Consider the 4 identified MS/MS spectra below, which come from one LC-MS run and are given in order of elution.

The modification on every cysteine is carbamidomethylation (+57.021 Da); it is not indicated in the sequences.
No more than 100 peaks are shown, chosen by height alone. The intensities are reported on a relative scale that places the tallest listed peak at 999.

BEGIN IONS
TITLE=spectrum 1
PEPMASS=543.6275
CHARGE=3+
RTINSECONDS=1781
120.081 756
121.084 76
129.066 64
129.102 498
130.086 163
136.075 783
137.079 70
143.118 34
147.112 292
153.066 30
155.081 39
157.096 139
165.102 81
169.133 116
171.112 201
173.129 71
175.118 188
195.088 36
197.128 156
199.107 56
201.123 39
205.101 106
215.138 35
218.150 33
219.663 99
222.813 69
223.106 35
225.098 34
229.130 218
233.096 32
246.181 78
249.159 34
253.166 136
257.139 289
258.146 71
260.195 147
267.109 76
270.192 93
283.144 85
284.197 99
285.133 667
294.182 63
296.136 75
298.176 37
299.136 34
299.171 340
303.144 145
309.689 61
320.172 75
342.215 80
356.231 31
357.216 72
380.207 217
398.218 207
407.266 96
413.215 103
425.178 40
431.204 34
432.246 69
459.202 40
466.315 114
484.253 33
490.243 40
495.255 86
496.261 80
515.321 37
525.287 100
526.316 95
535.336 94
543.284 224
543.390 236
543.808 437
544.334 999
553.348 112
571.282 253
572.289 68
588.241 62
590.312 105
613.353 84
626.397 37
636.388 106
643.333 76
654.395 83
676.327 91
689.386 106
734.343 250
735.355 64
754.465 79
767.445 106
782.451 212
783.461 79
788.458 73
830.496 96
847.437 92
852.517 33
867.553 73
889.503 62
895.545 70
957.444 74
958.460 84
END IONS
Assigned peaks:
y(1) +K 147.11
y(3) +HE 413.22
y(4) +A 484.25
y(5) +S 571.28
y(6) +Y 734.34
y(7) +L 847.44
b(2) +LR 270.19
b(4) +PV 466.32
b(5) +S 553.35
b(6) +T 654.40
b(7) +Q 782.45
b(8) +L 895.55
y(1)-18 129.10
y(1)-17 130.09
y(2)-18 258.15
y(8)-17 958.46
b(2)-17 253.17
b(3)-18(2+) 175.12
b(5)-18 535.34
b(6)-18 636.39
a(6) 626.40
SAH internal 296.14
SAHE internal 425.18
YSAH internal 459.20
immonium Y 136.08
immonium Y iso1 137.08
y(5) iso1 572.29
b(7) iso1 783.46
Ranked matches:
1. LRPVSTQLYSAHEK - almost certain, 99%
Bonds covered: 10 of 13
Taxon: Mus musculus
Measured neutral mass: 1627.861 Da

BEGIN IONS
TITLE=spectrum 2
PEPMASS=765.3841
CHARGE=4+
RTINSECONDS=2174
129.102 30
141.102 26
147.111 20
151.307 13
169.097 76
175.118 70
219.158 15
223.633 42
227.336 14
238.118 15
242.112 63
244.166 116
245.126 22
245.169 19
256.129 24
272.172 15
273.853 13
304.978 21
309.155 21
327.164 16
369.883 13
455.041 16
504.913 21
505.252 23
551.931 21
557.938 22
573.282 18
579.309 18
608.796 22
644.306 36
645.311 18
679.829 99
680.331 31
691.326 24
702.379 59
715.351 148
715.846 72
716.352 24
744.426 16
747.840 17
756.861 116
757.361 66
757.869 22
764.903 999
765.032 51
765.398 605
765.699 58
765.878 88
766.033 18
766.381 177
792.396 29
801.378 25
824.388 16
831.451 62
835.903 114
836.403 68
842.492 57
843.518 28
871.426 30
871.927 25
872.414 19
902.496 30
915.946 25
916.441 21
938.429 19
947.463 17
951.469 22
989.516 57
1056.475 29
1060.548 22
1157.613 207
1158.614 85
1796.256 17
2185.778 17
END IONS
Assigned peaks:
y(1) +K 147.11
y(2) +P 244.17
y(8) 744.43
y(9) +S 831.45
y(10) +A 902.50
y(11) +S 989.52
y(12) +A 1060.55
y(13) +P 1157.61
y(13)(2+) 579.31
b(11)(2+) 573.28
b(12)(2+) +A 608.80
b(13)(2+) +A 644.31
b(14)(2+) +A 679.83
b(15)(2+) +A 715.35
b(17)(2+) +TA 801.38
b(20)(2+) +SAA 915.95
b(21)(2+) +A 951.47
y(1)-18 129.10
b(16)-18(2+) 756.86
b(17)-18(2+) 792.40
b(18)-18(2+) 835.90
b(19)-18(2+) 871.43
AP-28 internal 141.10
AP internal 169.10
PAS-18 internal 238.12
PAS internal 256.13
APAS internal 327.16
y(2) iso1 245.17
b(14)(2+) iso1 680.33
b(15)(2+) iso1 715.85
b(15)(2+) iso2 716.35
b(16)-18(2+) iso1 757.36
b(18)-18(2+) iso1 836.40
b(19)-18(2+) iso1 871.93
b(20)(2+) iso1 916.44
y(13) iso1 1158.61
Ranked matches:
1. EGSRPSHHGVTAAAATASAAAPASASTASGALPK - highly likely, 90%
Bonds covered: 15 of 33
Taxon: Mus musculus
Measured neutral mass: 3057.507 Da

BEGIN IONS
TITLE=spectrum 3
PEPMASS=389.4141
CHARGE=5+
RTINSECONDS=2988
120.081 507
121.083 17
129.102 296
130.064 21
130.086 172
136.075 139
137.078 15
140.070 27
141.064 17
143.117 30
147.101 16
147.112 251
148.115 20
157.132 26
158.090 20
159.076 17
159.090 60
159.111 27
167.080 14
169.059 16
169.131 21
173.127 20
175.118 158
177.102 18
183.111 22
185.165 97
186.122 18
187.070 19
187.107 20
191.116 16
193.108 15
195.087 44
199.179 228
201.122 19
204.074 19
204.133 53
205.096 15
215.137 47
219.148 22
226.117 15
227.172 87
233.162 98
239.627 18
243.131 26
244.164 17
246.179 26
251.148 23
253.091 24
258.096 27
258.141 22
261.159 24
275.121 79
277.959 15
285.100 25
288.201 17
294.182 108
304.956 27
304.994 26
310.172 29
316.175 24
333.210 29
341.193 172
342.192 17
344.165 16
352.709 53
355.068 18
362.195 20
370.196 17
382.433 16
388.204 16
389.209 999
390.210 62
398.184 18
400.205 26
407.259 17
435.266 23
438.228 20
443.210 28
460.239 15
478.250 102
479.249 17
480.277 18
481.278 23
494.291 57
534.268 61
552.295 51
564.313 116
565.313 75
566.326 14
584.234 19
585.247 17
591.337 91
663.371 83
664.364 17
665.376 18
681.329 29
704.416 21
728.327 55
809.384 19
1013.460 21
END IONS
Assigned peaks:
y(1) +K 147.11
y(2) +G 204.13
y(3) +H 341.19
y(4) +H 478.25
y(4)(2+) 239.63
y(5) +I 591.34
y(6) +I 704.42
y(6)(2+) 352.71
b(2) +FI 261.16
b(6) 728.33
b(9) +VEG 1013.46
y(1)-18 129.10
y(1)-17 130.09
y(2)-18 186.12
y(2)-17 187.11
y(4)-18 460.24
b(7)-18 809.38
a(2) 233.16
IHH internal 388.20
immonium F 120.08
immonium F iso1 121.08
y(1) iso1 148.12
y(4) iso1 479.25
Ranked matches:
1. FIQHDSVEGILIIHHGK - almost certain, 99%
Bonds covered: 9 of 16
Taxon: Mus musculus
Measured neutral mass: 1942.034 Da

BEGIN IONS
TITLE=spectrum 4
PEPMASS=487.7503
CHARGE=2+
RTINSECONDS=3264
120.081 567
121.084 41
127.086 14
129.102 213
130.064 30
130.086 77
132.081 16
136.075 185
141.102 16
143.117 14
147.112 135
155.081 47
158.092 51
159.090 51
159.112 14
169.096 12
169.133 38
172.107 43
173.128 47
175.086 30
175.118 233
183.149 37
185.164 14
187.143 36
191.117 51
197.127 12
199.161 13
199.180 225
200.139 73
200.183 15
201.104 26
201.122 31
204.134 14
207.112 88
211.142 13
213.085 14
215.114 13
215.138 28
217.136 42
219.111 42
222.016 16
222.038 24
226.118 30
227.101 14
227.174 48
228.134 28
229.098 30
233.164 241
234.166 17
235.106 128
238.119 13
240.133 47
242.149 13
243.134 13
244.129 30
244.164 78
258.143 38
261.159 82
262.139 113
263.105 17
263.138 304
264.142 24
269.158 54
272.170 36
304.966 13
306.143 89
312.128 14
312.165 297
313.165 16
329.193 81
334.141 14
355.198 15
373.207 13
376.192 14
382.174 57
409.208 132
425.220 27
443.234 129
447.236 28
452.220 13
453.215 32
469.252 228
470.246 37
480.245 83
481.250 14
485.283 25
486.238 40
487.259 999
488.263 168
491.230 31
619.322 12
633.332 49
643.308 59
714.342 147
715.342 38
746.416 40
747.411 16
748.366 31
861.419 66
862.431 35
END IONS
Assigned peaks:
y(1) +K 147.11
y(2) +D 262.14
y(3) +F 409.21
y(4) +A 480.25
y(5) +Y 643.31
y(6) +A 714.34
y(7) +F 861.42
b(2) +IF 261.16
y(1)-18 129.10
y(1)-17 130.09
y(2)-18 244.13
a(2) 233.16
AYA internal 306.14
AFD internal 334.14
FAY internal 382.17
FAYA internal 453.22
immonium F 120.08
immonium Y 136.08
immonium F iso1 121.08
a(2) iso1 234.17
y(4) iso1 481.25
y(6) iso1 715.34
Ranked matches:
1. IFAYAFDK - almost certain, 99%
Bonds covered: 7 of 7
Taxon: Mus musculus
Measured neutral mass: 973.486 Da

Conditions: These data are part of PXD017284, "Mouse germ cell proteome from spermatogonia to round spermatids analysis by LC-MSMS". The sample originates from Mus musculus. Sample conditions: material: male germ cells; fraction: fraction 4. Protein digestion was performed with trypsin. Spectra were recorded on Q Exactive HF using HCD fragmentation.